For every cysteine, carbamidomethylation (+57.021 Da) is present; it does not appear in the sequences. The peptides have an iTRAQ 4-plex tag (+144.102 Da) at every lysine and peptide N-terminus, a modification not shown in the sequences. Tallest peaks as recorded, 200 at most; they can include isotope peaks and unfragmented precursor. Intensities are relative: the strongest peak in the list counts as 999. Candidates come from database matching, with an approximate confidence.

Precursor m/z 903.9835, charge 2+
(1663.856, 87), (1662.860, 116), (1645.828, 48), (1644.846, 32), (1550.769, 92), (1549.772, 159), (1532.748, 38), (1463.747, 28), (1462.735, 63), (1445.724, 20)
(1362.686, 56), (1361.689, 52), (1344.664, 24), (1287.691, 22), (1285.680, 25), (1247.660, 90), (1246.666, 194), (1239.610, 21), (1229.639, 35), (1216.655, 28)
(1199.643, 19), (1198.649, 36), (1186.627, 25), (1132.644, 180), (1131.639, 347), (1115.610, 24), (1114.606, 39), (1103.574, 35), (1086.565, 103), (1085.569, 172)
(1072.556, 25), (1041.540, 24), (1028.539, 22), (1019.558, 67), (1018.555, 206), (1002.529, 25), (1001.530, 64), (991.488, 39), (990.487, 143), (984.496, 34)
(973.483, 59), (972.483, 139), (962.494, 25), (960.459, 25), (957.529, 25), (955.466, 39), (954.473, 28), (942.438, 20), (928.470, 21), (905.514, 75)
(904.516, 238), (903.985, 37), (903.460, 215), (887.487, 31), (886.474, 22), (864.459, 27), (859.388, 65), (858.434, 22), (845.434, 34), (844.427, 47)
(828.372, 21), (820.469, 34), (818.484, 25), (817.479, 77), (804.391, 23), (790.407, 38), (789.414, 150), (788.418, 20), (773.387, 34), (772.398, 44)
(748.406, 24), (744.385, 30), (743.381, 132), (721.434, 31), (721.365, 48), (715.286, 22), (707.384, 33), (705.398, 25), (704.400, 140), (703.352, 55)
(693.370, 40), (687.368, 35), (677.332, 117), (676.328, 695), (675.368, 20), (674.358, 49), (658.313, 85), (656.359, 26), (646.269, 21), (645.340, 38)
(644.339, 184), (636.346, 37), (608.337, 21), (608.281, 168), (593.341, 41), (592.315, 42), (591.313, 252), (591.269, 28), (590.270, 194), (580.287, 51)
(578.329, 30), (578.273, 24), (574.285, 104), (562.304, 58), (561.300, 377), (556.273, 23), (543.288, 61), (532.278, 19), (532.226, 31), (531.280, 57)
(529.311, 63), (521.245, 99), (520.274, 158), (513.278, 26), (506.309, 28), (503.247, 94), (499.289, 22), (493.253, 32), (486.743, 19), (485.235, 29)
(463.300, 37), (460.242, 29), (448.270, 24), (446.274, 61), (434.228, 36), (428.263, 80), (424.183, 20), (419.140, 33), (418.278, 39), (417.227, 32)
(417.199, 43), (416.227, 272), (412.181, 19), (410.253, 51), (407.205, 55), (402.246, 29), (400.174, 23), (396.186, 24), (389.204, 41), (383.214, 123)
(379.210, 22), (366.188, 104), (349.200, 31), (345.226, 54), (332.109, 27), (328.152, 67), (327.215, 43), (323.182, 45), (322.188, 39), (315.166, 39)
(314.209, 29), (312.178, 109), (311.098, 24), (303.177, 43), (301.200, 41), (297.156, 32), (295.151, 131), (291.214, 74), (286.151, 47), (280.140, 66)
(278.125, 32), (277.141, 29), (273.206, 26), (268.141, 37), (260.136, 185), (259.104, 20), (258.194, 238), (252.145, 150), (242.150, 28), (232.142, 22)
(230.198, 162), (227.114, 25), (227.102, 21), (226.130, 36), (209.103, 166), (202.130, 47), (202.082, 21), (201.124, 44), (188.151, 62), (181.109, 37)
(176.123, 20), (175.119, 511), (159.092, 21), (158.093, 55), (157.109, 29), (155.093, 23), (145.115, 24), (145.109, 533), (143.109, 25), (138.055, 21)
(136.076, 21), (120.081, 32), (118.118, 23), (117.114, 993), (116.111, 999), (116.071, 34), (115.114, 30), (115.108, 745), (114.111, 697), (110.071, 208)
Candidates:
- LSTDDLNSLIAHAHR (99%)
Mods: only the fixed ones
Precursor mass error: +1.0 ppm
Share of listed intensity explained: 69%
Protein: MICOS complex subunit Mic60 (Immt, Q8CAQ8)
Protein positions: 395-409
Neutral mass: 1805.952 Da
Annotated peaks: immonium H = 110.071 | reporter = 114.111 | reporter = 115.108 | reporter = 115.114 | reporter = 116.111 | reporter = 117.114 | reporter iso1 = 118.118 | tag ion = 145.109 | y1-H2O = 157.109 | y1-NH3 = 158.093 | y1 = 175.119 | y1 iso1 = 176.123 | internal-AH-CO = 181.109 | internal-SL = 201.124 | internal-NS = 202.082 | internal-AH = 209.103 | a1 = 230.198 | b1 = 258.194 | internal-AHA = 280.140 | y2-NH3 = 295.151 | internal-LNS-H2O = 297.156 | y2 = 312.178 | internal-SLI = 314.209 | internal-LNS = 315.166 | internal-IAH = 322.188 | b2-H2O = 327.215 | internal-TDD = 332.109 | b2 = 345.226 | y3-NH3 = 366.188 | y3 = 383.214 | internal-AHAH = 417.199 | a3 = 418.278 | internal-STDD = 419.140 | b3-H2O = 428.263 | b3 = 446.274 | y4-NH3 = 503.247 | y4 = 520.274 | b4-H2O = 543.288 | b4 = 561.300 | b4 iso1 = 562.304 | y5-NH3 = 574.285 | y5 = 591.313 | y5 iso1 = 592.315 | b5-H2O = 658.313 | b5 = 676.328 | b5 iso1 = 677.332 | y6-NH3 = 687.368 | y6 = 704.400 | y6 iso1 = 705.398 | b6 = 789.414 | y7 = 817.479 | y7 iso1 = 818.484 | y8-NH3 = 887.487 | parent++ = 903.985 | a8 = 962.494 | b8-H2O = 972.483 | b8-H2O iso1 = 973.483 | b8 = 990.487 | b8 iso1 = 991.488 | y9-NH3 = 1001.530 | y9-NH3 iso1 = 1002.529 | y9 = 1018.555 | y9 iso1 = 1019.558 | b9-H2O = 1085.569 | b9-H2O iso1 = 1086.565 | b9 = 1103.574 | y10-NH3 = 1114.606 | y10-NH3 iso1 = 1115.610 | y10 = 1131.639 | y10 iso1 = 1132.644 | b10-H2O = 1198.649 | b10-H2O iso1 = 1199.643 | b10 = 1216.655 | y11-NH3 = 1229.639 | y11 = 1246.666 | y11 iso1 = 1247.660 | b11 = 1287.691 | y12-NH3 = 1344.664 | y12 = 1361.689 | y12 iso1 = 1362.686 | y13-NH3 = 1445.724 | y13 = 1462.735 | y13 iso1 = 1463.747 | y14-NH3 = 1532.748 | y14 = 1549.772 | y14 iso1 = 1550.769

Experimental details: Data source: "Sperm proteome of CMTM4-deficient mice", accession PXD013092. Sampled organism(s): Mus musculus. Protein digestion was performed with trypsin. Measurements were performed with Q Exactive as the instrument.